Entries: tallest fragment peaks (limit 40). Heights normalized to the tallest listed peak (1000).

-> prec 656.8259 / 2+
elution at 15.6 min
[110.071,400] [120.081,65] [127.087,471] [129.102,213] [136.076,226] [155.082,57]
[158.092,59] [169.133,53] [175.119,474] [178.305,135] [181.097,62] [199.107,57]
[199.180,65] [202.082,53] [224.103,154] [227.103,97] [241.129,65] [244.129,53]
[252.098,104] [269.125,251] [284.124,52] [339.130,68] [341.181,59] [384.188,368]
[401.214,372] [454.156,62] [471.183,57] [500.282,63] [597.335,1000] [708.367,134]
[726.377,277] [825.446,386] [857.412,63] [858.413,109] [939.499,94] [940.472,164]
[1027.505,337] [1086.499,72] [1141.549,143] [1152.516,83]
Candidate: (carb)-KNSDVEPVPER
Estimated probability: 65%
Could also be: K(carb)NSDVEPVPER (25%)
The site of the modification is ambiguous.
Fragment ions, assuming the first:
597.335 → y5
175.119 → y1
825.446 → y7
401.214 → y3
384.188 → y3-NH3
1027.505 → y9
726.377 → y6
269.125 → b2-NH3
940.472 → y8
1141.549 → y10
708.367 → y6-H2O
227.103 → internal EP
500.282 → y4
158.092 → y1-NH3
199.107 → internal EP-CO
471.183 → b4-NH3
202.082 → internal NS

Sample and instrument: Species of origin: Scylla paramamosain. The protease here was trypsin. Instrument and fragmentation method: Orbitrap Fusion Lumos, HCD.